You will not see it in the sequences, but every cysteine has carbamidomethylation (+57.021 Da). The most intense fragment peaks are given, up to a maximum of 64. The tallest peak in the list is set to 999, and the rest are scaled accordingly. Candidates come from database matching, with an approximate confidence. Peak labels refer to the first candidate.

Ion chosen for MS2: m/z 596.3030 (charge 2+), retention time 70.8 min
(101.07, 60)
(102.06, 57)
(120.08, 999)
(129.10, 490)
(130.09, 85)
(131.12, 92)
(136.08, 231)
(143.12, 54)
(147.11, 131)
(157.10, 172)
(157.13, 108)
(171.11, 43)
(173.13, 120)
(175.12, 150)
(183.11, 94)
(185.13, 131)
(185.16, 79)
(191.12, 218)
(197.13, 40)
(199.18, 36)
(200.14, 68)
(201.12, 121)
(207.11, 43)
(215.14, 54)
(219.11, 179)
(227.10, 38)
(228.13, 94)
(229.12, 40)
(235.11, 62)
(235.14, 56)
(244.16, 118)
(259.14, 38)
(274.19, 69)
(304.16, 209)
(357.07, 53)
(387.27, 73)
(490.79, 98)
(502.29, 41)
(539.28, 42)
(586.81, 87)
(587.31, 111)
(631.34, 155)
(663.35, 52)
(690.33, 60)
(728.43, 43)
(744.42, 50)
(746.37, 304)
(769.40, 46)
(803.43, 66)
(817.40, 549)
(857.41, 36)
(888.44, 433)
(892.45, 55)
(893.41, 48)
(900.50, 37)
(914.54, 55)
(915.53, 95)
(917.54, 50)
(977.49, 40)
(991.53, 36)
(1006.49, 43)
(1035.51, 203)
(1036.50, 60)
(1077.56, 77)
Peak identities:
- 175.12: y1
- 274.19: y2
- 387.27: y3
- 502.29: y4
- 631.34: y5
- 746.37: y6
- 817.40: y7
- 888.44: y8
- 1035.51: y9
- 157.10: b2
- 304.16: b3
- 129.10: a2
- 191.12: internal-FA-CO
- 201.12: internal-DL-CO
- 219.11: internal-FA
- 229.12: internal-DL
- 102.06: imm. E
- 120.08: imm. F
Sequence: GVFAADEDLVR
How sure: 99%
PTMs: none
Calculated mass: 1190.5932 Da
Explained intensity: 58%
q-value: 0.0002
Source protein: ubiquitinyl hydrolase 1 (MARPO_0015s0043, A0A2R6XGL2)
Organism: Marchantia polymorpha
Precursor neutral mass: 1190.591 Da

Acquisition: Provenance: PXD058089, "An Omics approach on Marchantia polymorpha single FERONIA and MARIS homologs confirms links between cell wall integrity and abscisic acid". The sample is from Marchantia polymorpha. Sample details: run type: fraction series; material: thallus with rhizoids; pooled conditions: Tak-1, Tak-2, Mpfer-1, Mpmri-1; extract: strong cation exchange fractionation; fraction: SCX fraction 6. Digestion protease: trypsin. Run on Q Exactive Plus, fragmented with HCD.